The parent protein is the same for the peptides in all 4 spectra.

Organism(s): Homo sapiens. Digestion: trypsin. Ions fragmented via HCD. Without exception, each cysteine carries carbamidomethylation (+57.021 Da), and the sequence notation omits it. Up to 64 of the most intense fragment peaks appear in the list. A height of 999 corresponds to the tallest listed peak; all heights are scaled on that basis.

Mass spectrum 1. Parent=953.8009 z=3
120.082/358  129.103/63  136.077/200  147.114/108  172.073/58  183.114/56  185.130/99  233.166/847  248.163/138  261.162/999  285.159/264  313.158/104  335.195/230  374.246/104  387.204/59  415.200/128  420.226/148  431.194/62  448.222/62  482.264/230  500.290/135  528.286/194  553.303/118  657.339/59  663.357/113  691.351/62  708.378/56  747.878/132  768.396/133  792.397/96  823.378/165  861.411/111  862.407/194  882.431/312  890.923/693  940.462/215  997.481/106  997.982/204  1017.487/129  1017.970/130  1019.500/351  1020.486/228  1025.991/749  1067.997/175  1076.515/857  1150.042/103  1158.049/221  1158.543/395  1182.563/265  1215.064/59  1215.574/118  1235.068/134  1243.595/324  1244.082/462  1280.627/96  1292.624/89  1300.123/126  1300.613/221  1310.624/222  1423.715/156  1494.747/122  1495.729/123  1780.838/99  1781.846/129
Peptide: LFLGNYTGNVGNDALQYHNNTAFSTK
Chance of being right: 0.99
Peak identities: immonium F 120.082, y1-H2O 129.103, immonium Y 136.077, y1 147.114, internal GN 172.073, internal AL 185.130, a2 233.166, y2 248.163, b2 261.162, internal LGN 285.159, y3 335.195, b3 374.246, internal LGNY 448.222, y4 482.264, b5-NH3 528.286, y5 553.303, b6-NH3 691.351, b6 708.378, y13(2+) 747.878, y7 768.396, b7-NH3 792.397, y15(2+) 862.407, y8 882.431, y16(2+) 890.923, y17(2+) 940.462, y18(2+) 997.481, y18(2+)+i 997.982, y19-NH3(2+) 1017.487, y9 1019.500, y19(2+) 1025.991, y20-NH3(2+) 1067.997, y20(2+) 1076.515, y21(2+) 1158.049, y21(2+)+i 1158.543, y10 1182.563, y22(2+) 1215.064, y22(2+)+i 1215.574, y23-NH3(2+) 1235.068, y11-H2O 1292.624, y24(2+) 1300.123, y11 1310.624, y12 1423.715, y13 1494.747, y16 1780.838, y16+i 1781.846

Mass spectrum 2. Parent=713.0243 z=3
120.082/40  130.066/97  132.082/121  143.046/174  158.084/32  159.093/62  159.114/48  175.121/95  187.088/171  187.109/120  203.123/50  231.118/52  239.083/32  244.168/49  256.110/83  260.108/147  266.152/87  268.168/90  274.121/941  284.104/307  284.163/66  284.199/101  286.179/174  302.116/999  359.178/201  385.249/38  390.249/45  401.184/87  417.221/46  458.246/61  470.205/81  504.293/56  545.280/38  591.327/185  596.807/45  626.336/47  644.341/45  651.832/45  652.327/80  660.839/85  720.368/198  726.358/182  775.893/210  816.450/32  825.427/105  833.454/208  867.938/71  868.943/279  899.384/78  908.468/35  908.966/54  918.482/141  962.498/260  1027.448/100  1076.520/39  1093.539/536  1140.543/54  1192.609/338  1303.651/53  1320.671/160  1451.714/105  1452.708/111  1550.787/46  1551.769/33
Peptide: DWVSVVMQVMELESNSKR
Chance of being right: 0.99
Peak identities: immonium W 159.093, internal VS-CO 159.114, y1 175.121, internal VS 187.109, internal VM-CO 203.123, internal VM 231.118, internal MQ 260.108, internal VSV-H2O 268.168, a2 274.121, b2-H2O 284.104, internal VSV 286.179, b2 302.116, internal VMQ 359.178, internal VSVV 385.249, y3 390.249, b3 401.184, internal SVVM 417.221, internal VVMQ 458.246, b4-H2O 470.205, y4 504.293, y5 591.327, y10(2+) 596.807, y11-H2O(2+) 651.832, y11-NH3(2+) 652.327, y11(2+) 660.839, y6 720.368, y12(2+) 726.358, y13(2+) 775.893, y14(2+) 825.427, y7 833.454, y15(2+) 868.943, y16(2+) 918.482, y8 962.498, y9-NH3 1076.520, y9 1093.539, y10 1192.609, y11-NH3 1303.651, y11 1320.671, y12 1451.714, y12+i 1452.708, y13 1550.787

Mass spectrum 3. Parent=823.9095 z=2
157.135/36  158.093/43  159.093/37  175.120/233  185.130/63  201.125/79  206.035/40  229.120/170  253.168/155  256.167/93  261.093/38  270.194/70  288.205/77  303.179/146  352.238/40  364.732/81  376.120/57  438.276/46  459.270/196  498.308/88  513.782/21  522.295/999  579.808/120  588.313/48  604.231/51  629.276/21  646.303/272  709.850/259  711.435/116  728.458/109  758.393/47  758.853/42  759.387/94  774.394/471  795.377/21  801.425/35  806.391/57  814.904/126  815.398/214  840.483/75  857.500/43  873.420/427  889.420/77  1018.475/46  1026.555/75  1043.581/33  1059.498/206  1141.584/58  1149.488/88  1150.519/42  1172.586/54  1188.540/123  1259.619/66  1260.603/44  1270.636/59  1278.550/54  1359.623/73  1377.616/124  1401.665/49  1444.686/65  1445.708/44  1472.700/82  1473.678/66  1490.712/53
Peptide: LRVEMEDWEGNLR
Chance of being right: 0.99
Peak identities: y1-NH3 158.093, immonium W 159.093, y1 175.120, internal VE-CO 201.125, internal VE 229.120, b2-NH3 253.168, internal EM 261.093, b2 270.194, y2 288.205, b3-NH3 352.238, internal MED 376.120, y4 459.270, b4 498.308, y5 588.313, b6 758.393, y12-NH3(2+) 758.853, y6 774.394, prec-H2O(2+) 814.904, prec-NH3(2+) 815.398, b7 873.420, y7 889.420, y8 1018.475, b8 1059.498, b9 1188.540, y10 1278.550, b11 1359.623, y11 1377.616, b12 1472.700

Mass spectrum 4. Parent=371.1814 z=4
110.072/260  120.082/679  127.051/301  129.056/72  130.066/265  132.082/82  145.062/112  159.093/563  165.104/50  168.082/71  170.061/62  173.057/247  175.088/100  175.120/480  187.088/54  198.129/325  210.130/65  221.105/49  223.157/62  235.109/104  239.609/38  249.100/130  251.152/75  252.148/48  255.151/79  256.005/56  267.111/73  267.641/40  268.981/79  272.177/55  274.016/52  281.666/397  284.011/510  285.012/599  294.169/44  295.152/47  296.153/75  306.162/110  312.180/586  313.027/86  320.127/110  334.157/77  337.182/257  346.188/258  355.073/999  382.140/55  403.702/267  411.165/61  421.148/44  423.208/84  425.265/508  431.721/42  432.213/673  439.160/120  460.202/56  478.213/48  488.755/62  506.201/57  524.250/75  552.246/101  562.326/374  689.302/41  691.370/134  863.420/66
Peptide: GDFWLGN(deam)EHIHR
Chance of being right: 0.99
Peak identities: immonium H 110.072, immonium F 120.082, a2 145.062, immonium W 159.093, b2 173.057, y1 175.120, internal HI-CO 223.157, internal EH-H2O 249.100, internal HI 251.152, internal EH 267.111, y4(2+) 281.666, y2-H2O 294.169, y2-NH3 295.152, internal FW-CO 306.162, y2 312.180, b3 320.127, internal FW 334.157, y5-H2O(2+) 337.182, y5(2+) 346.188, internal N(deam)EH 382.140, y6(2+) 403.702, y7-H2O(2+) 423.208, y3 425.265, y7(2+) 432.213, internal GN(deam)EH 439.160, y8(2+) 488.755, y4 562.326, y5 691.370, y7 863.420

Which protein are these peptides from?
Angiopoietin-related protein 7 (ANGPTL7, O43827).

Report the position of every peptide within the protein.
DWVSVVMQVMELESNSKR (73-90), GDFWLGNEHIHR (200-211), LRVEMEDWEGNLR (219-231), LFLGNYTGNVGNDALQYHNNTAFSTK (249-274).

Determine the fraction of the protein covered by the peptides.
69 of 346 residues (20%).